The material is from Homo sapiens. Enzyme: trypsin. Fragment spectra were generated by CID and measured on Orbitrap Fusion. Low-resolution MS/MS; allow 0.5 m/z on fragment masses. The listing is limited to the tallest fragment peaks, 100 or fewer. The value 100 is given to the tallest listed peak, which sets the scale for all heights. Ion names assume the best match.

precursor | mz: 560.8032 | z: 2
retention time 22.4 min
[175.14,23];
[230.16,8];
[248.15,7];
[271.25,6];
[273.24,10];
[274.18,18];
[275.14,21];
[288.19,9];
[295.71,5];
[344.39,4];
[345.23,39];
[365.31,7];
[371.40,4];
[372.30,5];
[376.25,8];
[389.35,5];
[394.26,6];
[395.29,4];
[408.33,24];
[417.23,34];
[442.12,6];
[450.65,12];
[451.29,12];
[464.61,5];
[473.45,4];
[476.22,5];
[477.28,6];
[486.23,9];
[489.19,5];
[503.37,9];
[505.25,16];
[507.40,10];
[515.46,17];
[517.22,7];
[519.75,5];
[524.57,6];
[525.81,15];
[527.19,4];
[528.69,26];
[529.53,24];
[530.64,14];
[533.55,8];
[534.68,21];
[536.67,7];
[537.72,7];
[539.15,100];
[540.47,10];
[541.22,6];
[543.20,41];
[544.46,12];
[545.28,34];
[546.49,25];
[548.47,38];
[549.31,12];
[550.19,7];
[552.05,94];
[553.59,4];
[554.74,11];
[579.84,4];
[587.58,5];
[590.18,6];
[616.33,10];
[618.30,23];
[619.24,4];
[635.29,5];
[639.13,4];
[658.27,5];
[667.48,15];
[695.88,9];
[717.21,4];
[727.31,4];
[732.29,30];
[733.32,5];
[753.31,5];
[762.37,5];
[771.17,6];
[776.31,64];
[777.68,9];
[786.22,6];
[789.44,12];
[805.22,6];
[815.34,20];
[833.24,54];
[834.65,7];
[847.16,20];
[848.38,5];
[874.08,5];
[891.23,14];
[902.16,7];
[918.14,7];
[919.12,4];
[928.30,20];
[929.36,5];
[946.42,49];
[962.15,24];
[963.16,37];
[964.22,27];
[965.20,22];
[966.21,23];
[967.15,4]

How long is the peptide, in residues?
The peptide has 7 residues.

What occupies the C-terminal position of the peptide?
R, that is, arginine.

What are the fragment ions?
y1 +R 175.14, y2 +I 288.19, y4 +NT 503.37, y5 +I 616.33, y6 +C(+57.02) 776.31, b1 +(+229.16)-D 345.23, b2 +C(+57.02) 505.25, b3 +I 618.30, b4 +N 732.29, b5 +T 833.24, b6 +I 946.42, y4-17 486.23, b5-18 815.34, a3 590.18, precursor-18^2 552.05, b3+i 619.24, b4+i 733.32

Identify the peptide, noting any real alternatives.
1) (+229.16)-DC(+57.02)INTIR - firm

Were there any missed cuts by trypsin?
No missed sites.

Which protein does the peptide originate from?
Mitochondrial outer membrane protein SLC25A46 (SLC25A46, Q96AG3), residues 371 to 377.